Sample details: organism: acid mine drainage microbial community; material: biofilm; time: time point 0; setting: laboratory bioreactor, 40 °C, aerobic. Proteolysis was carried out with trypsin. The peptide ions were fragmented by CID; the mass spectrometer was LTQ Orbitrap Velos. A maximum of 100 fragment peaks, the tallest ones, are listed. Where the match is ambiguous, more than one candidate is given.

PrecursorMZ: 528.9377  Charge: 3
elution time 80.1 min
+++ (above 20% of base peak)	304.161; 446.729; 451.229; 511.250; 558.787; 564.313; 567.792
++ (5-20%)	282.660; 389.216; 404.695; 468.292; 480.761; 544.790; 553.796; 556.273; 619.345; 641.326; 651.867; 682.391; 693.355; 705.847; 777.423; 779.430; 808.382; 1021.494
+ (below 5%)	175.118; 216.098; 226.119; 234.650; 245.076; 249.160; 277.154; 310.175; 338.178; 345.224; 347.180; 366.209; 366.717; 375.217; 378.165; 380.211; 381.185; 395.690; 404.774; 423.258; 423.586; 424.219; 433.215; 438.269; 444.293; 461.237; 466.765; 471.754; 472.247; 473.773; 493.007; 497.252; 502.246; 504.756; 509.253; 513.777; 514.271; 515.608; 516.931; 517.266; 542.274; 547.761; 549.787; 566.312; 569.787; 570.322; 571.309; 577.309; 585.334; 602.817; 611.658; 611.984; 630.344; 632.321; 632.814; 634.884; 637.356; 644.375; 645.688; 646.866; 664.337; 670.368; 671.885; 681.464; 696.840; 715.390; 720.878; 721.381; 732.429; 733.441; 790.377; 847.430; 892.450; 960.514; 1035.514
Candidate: SGVHPVSLDELFQ(+0.98)R
Match confidence: 0.99
Modified residues: deamidation on Q13
Formula: C70H109N19O23
Calculated mass: 1583.7944 Da
Precursor error: -2.0 ppm
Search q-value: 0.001
Neutral mass: 1583.791 Da
Order not shown by the fragments: S1-G2, V3-H4, P5-V6
Interpreted peaks: 451.229 [y3], 567.792 [b11^2], 511.250 [b10^2], 564.313 [y4], 446.729 [b9^2], 558.787 [b11-H2O^2], 304.161 [y2], 641.326 [b12^2], 404.695 [y6^2], 1021.494 [b10], 693.355 [y5], 389.216 [b8^2], 777.423 [b8], 705.847 [b13^2], 808.382 [y6], 282.660 [y4^2], 175.118 [y1], 892.450 [b9], 632.321 [b12-H2O^2], 395.690 [y6-H2O^2], 380.211 [b8-H2O^2], 461.237 [y7^2], 664.337 [b7], 502.246 [b10-H2O^2], 577.309 [b6], 381.185 [b4], 347.180 [y5^2], 721.381 [y12^2 isotope], 245.076 [int(DE)], 226.119 [y3^2], 338.178 [y5-H2O^2], 602.817 [y10^2], 790.377 [y6-H2O], 504.756 [y8^2], 720.878 [y12^2], 696.840 [b13-H2O^2]